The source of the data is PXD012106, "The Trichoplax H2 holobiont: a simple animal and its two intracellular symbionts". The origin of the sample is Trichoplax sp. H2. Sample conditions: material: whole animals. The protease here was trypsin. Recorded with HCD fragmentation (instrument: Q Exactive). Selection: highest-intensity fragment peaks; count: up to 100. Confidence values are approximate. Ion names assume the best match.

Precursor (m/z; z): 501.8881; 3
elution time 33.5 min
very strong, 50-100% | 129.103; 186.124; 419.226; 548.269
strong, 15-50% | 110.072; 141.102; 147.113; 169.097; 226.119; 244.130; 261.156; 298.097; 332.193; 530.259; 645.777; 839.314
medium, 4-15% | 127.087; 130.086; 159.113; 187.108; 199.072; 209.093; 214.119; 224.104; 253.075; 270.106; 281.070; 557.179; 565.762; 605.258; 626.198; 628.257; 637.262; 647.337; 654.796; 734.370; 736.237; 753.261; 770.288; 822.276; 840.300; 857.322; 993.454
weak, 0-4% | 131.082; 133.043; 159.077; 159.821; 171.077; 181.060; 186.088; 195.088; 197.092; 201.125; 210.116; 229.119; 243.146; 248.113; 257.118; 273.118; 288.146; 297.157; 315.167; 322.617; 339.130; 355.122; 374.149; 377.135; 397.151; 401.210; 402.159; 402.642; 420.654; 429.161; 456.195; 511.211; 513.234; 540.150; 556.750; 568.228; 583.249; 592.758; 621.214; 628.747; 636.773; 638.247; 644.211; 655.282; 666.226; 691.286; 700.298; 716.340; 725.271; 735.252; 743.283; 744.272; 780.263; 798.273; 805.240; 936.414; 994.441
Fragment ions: y1 +K 147.113, y2 +N 261.156, y2++ 131.082, y3 +A 332.193, y4 +S 419.226, y4++ 210.116, y5 +E 548.269, y6 +V 647.337, y7 +S 734.370, y10 +GSD 993.454, y11++ +H 565.762, y12++ +C(+57.02) 645.777, b2 +NV 214.119, b3 +C(+57.02) 374.149, b4 +H 511.211, b5 +G 568.228, b7 +SD 770.288, b8 +S 857.322, b8++ 429.161, y1-H2O 129.103, y1-NH3 130.086, y2-H2O 243.146, y2-NH3 244.130, y3-NH3 315.167, y4-H2O 401.210, y5-H2O 530.259, y11-H2O++ 556.750, y12-H2O++ 636.773, b2-NH3 197.092, b7-NH3 753.261, b7-NH3++ 377.135, b8-H2O 839.314, b8-NH3 840.300, b8-NH3++ 420.654, a2 186.124, internal-SA 159.077, internal-SV-CO 159.113, internal-SV-H2O 169.097, internal-AN 186.088, internal-SV 187.108, internal-HG 195.088, internal-VE-CO 201.125, internal-VE 229.119, internal-SAN 273.118, internal-C(+57.02)H 298.097, internal-C(+57.02)HG 355.122, internal-ESAN 402.159, imm(H) 110.072, imm(C(cam)) 133.043
Best match: NVC(+57.02)HGSDSVESANK, high
Modifications: carbamidomethylation on C3; Chemical formula: C58H94N20O25S; Calculated mass: 1502.6420 Da; Mass error: +0.3 ppm; Cleavages seen: 11 of 13; Neutral mass: 1502.642 Da; Residues the ladder does not order: N1-V2, S6-D7